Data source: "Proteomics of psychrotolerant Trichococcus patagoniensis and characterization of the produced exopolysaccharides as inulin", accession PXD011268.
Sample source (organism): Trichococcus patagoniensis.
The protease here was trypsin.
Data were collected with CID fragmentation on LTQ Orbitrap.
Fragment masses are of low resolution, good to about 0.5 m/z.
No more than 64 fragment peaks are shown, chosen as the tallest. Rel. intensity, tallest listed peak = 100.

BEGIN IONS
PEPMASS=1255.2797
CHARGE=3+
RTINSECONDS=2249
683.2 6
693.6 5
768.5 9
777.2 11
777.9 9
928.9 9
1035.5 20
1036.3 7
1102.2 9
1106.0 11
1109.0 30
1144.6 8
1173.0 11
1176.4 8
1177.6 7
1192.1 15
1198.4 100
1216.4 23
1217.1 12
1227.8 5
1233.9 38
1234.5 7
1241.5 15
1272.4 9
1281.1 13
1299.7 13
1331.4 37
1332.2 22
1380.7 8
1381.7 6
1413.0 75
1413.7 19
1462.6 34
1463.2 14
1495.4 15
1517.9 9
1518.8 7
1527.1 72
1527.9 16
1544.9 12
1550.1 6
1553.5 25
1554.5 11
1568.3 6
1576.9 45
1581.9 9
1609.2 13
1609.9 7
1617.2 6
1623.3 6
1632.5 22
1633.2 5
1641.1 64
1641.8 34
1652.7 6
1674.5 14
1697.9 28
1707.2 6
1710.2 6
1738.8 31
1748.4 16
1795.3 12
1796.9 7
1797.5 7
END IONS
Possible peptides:
  GNPTIEVEVYTESGAFGRGM(+15.99)VPSGASTGEHEAIELR (99%)
Modifications: oxidation on M20 | Chemical formula: C160H251N45O58S | Intensity explained: 67% | Cleavages seen: 24 of 35 | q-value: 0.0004 | Order not shown by the fragments: G1-N2, G17-R18, G19-M20, P22-A25, S26-H30, A32-I33
Assignments:
- 683.2: a7
- 777.2: y15++
- 928.9: y18++
- 1035.5: y20++
- 1102.2: b10
- 1106.0: b21++
- 1109.0: y21++
- 1144.6: y22++
- 1173.0: y23++
- 1198.4: b23++ or y34+++
- 1216.4: y24++
- 1241.5: y11
- 1281.1: y25++
- 1331.4: y26++
- 1413.0: y27++
- 1462.6: y28++
- 1517.9: b30++
- 1527.1: y29++
- 1553.5: y15
- 1554.5: y15 M+1
- 1576.9: y30++
- 1581.9: b31++
- 1609.2: b32-NH3++ or b32-H2O++
- 1641.1: y31++
- 1652.7: y16
- 1674.5: b33++
- 1697.9: y32++
- 1738.8: b34++
- 1748.4: y33++
- 1795.3: b35++
- 1796.9: y34++